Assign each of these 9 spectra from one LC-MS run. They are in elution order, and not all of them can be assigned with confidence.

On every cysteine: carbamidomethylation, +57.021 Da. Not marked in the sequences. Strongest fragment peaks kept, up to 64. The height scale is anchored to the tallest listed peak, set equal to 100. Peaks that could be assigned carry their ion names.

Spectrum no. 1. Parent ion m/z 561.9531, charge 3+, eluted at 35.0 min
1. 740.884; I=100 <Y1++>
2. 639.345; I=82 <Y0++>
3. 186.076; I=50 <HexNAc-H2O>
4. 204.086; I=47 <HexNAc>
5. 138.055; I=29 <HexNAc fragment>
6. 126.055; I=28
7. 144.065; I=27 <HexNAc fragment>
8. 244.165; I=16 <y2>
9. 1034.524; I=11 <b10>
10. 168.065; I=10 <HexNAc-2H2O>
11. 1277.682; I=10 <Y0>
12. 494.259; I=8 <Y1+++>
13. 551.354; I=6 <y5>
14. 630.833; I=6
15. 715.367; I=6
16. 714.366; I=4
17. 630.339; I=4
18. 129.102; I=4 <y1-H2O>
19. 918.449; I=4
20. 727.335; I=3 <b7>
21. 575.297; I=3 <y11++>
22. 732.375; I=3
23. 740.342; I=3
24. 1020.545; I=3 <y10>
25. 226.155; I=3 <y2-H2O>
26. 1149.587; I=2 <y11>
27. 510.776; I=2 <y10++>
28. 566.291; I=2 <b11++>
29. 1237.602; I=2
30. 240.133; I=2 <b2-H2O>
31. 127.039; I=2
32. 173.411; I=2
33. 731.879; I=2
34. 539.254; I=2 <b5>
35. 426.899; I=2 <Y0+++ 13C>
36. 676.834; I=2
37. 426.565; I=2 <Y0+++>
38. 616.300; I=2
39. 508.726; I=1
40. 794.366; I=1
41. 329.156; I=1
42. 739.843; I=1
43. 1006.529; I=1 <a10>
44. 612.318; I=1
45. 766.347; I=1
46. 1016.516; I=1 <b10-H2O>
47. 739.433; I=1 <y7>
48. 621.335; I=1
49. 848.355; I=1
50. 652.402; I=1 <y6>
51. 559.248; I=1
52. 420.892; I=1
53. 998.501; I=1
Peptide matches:
1. KESGHSTPPLPK + O-linked sugar of composition HexNAc2 (+406.159 Da) (site open) - good
Precursor neutral mass: 1682.837 Da

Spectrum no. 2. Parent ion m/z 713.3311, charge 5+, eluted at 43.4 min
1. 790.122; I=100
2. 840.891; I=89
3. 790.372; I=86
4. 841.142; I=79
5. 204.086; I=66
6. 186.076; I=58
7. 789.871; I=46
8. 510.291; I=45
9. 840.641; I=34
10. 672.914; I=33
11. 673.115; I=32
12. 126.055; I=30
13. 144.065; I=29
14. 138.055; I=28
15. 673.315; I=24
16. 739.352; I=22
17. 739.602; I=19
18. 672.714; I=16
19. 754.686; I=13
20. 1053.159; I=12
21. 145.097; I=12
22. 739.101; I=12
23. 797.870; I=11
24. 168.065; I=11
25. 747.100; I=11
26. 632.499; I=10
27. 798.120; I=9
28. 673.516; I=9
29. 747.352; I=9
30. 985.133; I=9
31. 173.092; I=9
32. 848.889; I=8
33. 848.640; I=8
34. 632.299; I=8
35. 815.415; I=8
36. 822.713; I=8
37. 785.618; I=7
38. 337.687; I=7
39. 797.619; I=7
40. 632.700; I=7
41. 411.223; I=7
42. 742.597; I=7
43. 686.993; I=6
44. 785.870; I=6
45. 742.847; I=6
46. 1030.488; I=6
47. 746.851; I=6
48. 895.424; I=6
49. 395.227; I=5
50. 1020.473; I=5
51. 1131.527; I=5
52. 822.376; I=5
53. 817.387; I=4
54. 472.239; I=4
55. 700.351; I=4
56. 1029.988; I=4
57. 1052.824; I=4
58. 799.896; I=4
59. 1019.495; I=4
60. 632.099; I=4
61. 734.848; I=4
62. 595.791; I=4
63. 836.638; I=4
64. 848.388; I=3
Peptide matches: unidentified
Precursor neutral mass: 3561.619 Da

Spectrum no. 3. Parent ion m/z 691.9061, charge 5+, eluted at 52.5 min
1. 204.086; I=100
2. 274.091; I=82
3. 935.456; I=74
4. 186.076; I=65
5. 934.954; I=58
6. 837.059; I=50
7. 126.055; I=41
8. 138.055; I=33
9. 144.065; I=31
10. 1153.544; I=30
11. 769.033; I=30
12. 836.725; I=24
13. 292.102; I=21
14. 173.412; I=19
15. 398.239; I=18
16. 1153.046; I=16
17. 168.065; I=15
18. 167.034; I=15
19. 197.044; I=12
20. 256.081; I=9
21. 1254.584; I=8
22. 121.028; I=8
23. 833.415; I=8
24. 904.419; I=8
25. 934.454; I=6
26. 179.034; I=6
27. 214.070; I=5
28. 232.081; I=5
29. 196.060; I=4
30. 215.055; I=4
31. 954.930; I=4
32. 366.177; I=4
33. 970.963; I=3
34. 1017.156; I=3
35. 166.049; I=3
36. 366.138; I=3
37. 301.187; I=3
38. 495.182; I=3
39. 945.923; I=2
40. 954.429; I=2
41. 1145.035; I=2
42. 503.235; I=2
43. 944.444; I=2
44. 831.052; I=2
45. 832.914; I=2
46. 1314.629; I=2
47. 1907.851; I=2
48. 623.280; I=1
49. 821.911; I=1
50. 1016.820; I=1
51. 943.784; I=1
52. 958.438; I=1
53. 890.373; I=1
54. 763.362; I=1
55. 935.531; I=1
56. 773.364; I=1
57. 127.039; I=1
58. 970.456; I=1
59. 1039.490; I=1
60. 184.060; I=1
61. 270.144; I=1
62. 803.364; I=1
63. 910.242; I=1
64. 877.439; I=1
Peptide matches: not identified
Precursor neutral mass: 3454.494 Da

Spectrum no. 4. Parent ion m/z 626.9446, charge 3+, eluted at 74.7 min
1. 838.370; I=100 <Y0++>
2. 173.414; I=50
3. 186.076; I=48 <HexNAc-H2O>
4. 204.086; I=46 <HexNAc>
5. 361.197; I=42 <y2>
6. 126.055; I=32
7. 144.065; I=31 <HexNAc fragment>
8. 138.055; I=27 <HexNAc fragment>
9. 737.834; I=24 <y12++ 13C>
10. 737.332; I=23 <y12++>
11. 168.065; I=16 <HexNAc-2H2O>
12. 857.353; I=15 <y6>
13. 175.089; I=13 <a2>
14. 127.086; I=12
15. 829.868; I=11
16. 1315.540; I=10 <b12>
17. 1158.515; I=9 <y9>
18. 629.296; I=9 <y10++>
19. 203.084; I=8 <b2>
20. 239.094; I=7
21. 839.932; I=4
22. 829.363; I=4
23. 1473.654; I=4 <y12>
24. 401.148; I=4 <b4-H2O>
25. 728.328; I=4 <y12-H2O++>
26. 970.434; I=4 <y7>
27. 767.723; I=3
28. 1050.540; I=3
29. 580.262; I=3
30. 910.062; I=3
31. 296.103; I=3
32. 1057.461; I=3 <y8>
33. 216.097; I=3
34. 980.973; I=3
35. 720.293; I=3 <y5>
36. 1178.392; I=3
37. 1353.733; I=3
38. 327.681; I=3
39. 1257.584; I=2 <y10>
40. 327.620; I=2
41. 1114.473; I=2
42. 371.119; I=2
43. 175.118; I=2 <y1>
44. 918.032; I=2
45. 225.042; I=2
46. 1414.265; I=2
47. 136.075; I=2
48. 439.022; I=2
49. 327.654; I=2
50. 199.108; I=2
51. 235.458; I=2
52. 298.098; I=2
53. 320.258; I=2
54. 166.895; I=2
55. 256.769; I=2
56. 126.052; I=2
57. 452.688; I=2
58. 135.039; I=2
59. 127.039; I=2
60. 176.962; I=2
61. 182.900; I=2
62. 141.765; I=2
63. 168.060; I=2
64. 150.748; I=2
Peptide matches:
1. AMSEVTSLHEDDWR and O-linked sugar of composition HexNAc1 (+203.079 Da), position not fixed by the fragments - good
Precursor neutral mass: 1877.812 Da

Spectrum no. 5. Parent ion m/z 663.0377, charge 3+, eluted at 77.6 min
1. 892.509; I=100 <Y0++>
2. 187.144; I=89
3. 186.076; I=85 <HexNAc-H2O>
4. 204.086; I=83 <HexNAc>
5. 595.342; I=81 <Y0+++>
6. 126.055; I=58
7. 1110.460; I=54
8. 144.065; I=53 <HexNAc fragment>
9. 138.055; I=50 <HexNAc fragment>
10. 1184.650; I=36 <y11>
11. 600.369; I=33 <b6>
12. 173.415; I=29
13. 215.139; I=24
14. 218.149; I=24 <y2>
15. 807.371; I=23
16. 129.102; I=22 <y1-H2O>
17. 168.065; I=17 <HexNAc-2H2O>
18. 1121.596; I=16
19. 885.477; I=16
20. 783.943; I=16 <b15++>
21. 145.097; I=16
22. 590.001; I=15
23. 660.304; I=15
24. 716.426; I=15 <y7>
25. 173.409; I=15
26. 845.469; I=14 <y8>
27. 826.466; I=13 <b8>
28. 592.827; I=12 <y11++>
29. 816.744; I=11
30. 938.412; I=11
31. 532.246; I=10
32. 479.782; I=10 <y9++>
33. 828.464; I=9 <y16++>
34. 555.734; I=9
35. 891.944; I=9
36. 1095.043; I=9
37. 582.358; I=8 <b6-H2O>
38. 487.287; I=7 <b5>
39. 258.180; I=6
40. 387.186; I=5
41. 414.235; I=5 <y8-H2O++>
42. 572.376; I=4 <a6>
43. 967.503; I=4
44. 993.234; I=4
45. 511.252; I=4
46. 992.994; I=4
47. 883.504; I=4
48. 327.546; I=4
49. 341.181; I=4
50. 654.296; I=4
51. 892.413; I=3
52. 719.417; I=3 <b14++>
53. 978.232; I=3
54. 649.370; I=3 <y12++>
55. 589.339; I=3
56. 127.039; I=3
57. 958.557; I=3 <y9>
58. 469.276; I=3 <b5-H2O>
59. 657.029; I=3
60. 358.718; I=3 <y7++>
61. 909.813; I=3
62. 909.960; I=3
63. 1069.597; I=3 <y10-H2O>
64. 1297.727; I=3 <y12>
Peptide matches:
1. KSATVIPEIEGIKAEAK plus O-linked sugar of composition HexNAc1 (+203.079 Da), site not determined - good
Precursor neutral mass: 1986.091 Da

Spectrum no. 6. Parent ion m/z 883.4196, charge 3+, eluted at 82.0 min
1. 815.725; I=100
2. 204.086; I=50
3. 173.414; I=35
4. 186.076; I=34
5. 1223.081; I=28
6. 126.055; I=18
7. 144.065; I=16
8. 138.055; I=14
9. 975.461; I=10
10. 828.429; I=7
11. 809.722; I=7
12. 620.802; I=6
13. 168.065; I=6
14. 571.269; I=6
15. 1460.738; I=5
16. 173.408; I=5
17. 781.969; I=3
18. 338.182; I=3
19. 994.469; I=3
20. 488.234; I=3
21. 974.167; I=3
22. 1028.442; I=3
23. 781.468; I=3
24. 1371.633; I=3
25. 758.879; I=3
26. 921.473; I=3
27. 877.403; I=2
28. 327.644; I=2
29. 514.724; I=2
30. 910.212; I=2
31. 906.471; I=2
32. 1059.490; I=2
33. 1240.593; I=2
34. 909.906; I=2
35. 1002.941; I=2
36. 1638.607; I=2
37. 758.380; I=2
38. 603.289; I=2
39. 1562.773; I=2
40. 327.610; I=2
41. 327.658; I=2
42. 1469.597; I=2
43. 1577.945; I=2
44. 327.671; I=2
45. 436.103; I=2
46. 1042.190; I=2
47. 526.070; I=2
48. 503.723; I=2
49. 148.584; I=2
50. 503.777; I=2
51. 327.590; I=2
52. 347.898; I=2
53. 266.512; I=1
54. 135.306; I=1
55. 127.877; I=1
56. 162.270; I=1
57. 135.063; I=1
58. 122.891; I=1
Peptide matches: unidentified
Precursor neutral mass: 2647.237 Da

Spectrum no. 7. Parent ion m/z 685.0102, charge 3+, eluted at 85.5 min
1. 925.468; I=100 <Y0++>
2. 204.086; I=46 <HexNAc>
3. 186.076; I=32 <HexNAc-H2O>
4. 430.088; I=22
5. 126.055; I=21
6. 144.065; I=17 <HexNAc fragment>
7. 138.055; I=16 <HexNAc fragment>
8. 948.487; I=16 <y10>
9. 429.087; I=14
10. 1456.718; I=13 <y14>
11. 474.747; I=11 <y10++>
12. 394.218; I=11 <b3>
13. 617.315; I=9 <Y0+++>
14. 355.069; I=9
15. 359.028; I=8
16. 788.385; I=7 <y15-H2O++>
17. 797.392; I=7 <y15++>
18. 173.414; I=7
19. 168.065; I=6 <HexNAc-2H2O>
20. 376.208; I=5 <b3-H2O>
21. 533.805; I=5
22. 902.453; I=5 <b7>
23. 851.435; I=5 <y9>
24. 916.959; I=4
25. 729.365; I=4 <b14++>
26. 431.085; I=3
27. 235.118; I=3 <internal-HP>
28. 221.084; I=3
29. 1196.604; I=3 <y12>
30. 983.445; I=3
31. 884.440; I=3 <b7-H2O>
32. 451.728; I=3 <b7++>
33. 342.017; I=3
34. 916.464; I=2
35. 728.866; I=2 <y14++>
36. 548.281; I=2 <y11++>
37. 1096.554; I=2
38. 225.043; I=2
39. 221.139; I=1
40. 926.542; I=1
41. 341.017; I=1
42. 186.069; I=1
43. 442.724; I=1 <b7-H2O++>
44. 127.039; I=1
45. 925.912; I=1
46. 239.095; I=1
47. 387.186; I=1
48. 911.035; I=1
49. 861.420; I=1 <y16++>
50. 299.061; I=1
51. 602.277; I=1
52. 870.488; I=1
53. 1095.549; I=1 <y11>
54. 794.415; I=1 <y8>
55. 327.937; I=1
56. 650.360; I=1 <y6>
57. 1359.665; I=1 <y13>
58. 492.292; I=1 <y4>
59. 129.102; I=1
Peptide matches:
1. KQHPYTFPGGSGTVFAR + O-linked sugar of composition HexNAc1 (+203.079 Da) (site open) - good
Precursor neutral mass: 2052.009 Da

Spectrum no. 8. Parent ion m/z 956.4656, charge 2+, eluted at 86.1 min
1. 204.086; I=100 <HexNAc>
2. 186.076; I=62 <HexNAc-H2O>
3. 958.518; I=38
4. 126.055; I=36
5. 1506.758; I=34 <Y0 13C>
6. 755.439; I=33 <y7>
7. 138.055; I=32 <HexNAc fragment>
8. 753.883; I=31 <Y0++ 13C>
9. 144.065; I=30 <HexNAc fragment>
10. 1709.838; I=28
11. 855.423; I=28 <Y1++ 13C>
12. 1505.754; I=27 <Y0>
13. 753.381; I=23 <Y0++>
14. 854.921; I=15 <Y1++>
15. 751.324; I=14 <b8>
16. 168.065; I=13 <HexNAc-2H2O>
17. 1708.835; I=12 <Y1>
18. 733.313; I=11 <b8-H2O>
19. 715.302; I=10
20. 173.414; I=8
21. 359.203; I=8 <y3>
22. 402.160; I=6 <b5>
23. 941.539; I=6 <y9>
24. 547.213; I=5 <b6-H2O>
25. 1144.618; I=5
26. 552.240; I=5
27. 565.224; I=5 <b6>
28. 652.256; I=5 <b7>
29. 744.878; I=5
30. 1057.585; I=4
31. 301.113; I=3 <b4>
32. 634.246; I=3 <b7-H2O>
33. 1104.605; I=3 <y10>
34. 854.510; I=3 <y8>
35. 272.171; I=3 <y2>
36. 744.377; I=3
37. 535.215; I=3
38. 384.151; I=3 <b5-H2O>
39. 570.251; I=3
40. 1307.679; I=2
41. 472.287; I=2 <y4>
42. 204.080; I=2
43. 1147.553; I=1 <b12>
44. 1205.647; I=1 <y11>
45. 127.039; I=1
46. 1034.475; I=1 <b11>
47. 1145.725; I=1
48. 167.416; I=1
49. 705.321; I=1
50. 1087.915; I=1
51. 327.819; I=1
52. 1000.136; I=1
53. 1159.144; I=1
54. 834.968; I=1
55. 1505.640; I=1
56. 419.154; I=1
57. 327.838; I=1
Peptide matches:
1. GGADTYSVPSVLSPR + O-linked sugar of composition HexNAc2 (+406.159 Da) (site open) - good
Precursor neutral mass: 1910.917 Da

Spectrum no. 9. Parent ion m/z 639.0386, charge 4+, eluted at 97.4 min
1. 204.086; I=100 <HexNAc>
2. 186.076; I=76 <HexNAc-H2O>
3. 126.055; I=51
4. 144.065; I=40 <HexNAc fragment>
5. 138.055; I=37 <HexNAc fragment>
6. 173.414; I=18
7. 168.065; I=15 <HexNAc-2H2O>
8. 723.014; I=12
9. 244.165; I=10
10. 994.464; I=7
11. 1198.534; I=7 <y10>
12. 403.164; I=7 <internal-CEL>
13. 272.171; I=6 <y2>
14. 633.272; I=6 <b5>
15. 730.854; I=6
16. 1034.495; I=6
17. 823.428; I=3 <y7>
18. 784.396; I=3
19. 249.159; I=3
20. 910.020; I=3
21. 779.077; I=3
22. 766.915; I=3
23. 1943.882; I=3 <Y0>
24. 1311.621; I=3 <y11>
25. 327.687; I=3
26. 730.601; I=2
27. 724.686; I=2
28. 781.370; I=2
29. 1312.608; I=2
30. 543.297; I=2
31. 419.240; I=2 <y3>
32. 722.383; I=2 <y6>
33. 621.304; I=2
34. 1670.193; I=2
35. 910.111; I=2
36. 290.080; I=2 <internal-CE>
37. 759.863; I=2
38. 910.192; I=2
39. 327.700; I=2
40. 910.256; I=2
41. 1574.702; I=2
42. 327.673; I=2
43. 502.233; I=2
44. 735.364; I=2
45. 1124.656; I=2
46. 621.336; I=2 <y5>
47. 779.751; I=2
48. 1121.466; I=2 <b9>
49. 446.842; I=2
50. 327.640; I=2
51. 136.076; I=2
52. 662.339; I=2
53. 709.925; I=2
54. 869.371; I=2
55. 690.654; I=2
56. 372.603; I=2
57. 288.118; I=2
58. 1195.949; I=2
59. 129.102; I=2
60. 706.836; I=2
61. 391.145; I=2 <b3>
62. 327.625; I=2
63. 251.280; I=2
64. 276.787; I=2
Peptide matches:
1. VMCELIDMETTTTFPR, carrying O-linked sugar of composition HexNAc3 (+609.238 Da) at an undetermined site - good
Precursor neutral mass: 2552.125 Da

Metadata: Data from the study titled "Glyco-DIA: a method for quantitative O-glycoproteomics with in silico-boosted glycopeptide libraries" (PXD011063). The sample derives from Homo sapiens. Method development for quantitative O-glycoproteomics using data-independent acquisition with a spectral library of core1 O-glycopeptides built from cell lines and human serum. Recorded for this sample: material: cells; extract: tryptic digest, VVA lectin enrichment (Tn glycopeptides). Digest: trypsin. Acquisition details: instrument Orbitrap Fusion, fragmentation HCD.